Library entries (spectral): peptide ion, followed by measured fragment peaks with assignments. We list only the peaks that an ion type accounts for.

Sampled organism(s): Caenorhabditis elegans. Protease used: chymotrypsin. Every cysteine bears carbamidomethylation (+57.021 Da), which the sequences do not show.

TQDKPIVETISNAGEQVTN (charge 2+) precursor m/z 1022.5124
mz 212.10 intens 25 "b2-H2O"
mz 217.08 intens 60 "y2-NH3"
mz 230.11 intens 100 "b2"
mz 234.11 intens 100 "y2"
mz 240.10 intens 32 "internal AGE-H2O"
mz 258.11 intens 74 "internal AGE"
mz 273.12 intens 37 "internal SNA"
mz 310.21 intens 47 "internal PIV"
mz 315.13 intens 99 "internal GEQ"
mz 345.14 intens 85 "b3"
mz 372.15 intens 23 "internal NAGE"
mz 386.17 intens 44 "internal AGEQ"
mz 414.20 intens 28 "internal GEQV"
mz 439.26 intens 33 "internal PIVE"
mz 443.23 intens 24 "y4-H2O"
mz 473.24 intens 61 "b4"
mz 540.30 intens 33 "internal PIVET"
mz 653.39 intens 36 "internal PIVETI"
mz 683.37 intens 47 "b6"
mz 699.37 intens 66 "b13 2+"
mz 782.44 intens 81 "b7"
mz 911.49 intens 60 "b8"
mz 994.52 intens 46 "b9-H2O"
mz 1012.53 intens 32 "b9"
mz 1097.62 intens 30 "a10"
mz 1125.62 intens 68 "b10"
mz 1326.68 intens 35 "b12"
mz 1397.73 intens 40 "b13"
Confidence: 0.99

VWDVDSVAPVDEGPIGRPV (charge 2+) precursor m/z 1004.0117
mz 159.09 intens 8 "immonium W"
mz 171.11 intens 3 "internal VA"
mz 187.11 intens 8 "internal SV"
mz 197.13 intens 4 "y2-H2O"
mz 215.10 intens 9 "internal DV"
mz 215.14 intens 4 "y2"
mz 258.15 intens 4 "internal SVA"
mz 258.16 intens 15 "a2"
mz 268.17 intens 4 "internal VAP"
mz 284.12 intens 18 "internal EGP"
mz 286.15 intens 18 "b2"
mz 302.11 intens 22 "internal WD"
mz 302.13 intens 9 "internal VDS"
mz 330.13 intens 3 "internal DVD"
mz 355.20 intens 3 "internal SVAP"
mz 373.17 intens 5 "internal DSVA"
mz 383.19 intens 6 "internal APVD"
mz 399.15 intens 9 "internal DEGP"
mz 401.18 intens 41 "b3"
mz 417.16 intens 3 "internal DVDS"
mz 428.26 intens 8 "y4"
mz 498.22 intens 12 "internal PVDEG"
mz 516.21 intens 6 "internal WDVD"
mz 638.40 intens 7 "y6"
mz 684.30 intens 8 "b6-H2O"
mz 695.42 intens 33 "y7"
mz 806.45 intens 3 "y8-H2O"
mz 824.46 intens 46 "y8"
mz 921.48 intens 8 "y9-H2O"
mz 939.49 intens 10 "y9"
mz 1038.56 intens 3 "y10"
mz 1118.60 intens 3 "y11-NH3"
mz 1135.61 intens 100 "y11"
mz 1188.63 intens 4 "y12-H2O"
mz 1206.65 intens 72 "y12"
mz 1305.72 intens 12 "y13"
mz 1392.75 intens 18 "y14"
mz 1490.75 intens 3 "y15-NH3"
mz 1507.77 intens 27 "y15"
mz 1606.83 intens 3 "y16"
mz 1721.88 intens 7 "y17"
Confidence: 0.99

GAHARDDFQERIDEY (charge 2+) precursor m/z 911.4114
mz 182.08 intens 12 "y1"
mz 266.12 intens 43 "b3"
mz 633.79 intens 27 "b11-NH3 2+"
mz 695.34 intens 24 "y5"
mz 723.32 intens 54 "b7"
mz 747.85 intens 25 "b13-NH3 2+"
mz 902.90 intens 24 "prec-NH3 2+"
mz 998.45 intens 19 "b9"
mz 1099.51 intens 55 "y8"
mz 1214.53 intens 26 "y9"
mz 1511.70 intens 100 "b13"
Confidence: 0.99

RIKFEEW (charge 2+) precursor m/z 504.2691
mz 102.05 intens 28 "immonium E"
mz 120.08 intens 69 "immonium F"
mz 159.09 intens 55 "immonium W"
mz 205.10 intens 63 "y1"
mz 242.20 intens 14 "a2"
mz 270.19 intens 34 "b2"
mz 316.13 intens 42 "y2-H2O"
mz 398.29 intens 29 "b3"
mz 517.36 intens 21 "a4"
mz 527.35 intens 36 "b4-H2O"
mz 545.36 intens 22 "b4"
mz 646.40 intens 48 "a5"
mz 656.39 intens 23 "b5-H2O"
mz 674.40 intens 71 "b5"
mz 775.45 intens 93 "a6"
mz 786.42 intens 18 "b6-NH3"
mz 803.44 intens 100 "b6"
Confidence: 0.99